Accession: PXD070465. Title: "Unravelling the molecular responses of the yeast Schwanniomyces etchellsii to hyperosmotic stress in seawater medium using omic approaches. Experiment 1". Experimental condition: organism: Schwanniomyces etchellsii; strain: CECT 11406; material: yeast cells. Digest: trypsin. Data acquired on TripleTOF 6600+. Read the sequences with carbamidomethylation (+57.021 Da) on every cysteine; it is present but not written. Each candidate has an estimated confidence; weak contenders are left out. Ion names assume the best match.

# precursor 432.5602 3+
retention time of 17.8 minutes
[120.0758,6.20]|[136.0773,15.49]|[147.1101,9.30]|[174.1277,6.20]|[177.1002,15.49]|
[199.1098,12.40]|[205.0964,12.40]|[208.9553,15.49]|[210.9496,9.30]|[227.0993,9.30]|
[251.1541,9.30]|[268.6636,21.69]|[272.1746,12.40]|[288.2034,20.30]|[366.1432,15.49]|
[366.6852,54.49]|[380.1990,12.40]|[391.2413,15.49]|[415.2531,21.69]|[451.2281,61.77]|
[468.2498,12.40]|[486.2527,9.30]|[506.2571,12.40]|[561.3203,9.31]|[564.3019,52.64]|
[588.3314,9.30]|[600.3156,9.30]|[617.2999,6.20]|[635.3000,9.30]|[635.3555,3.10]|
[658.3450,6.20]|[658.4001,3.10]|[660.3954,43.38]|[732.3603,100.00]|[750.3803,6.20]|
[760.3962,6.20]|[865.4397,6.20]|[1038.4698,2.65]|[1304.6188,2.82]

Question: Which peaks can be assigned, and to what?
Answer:
147.11,y1+
251.15,b2+
366.69,y6++
380.20,b3+
391.24,y3+
451.23,b4+
506.26,y4+
617.30,y5-H2O+
635.30,y5+
732.36,y6+

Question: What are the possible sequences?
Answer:
- LHEAIPEDLMK, probability 99%

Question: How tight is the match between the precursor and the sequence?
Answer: The error is -0.3 ppm relative to the theoretical m/z of 432.5603.

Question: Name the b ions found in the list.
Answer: b2, b3 and b4.

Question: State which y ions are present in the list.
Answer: y1, y3, y4, y5 and y6.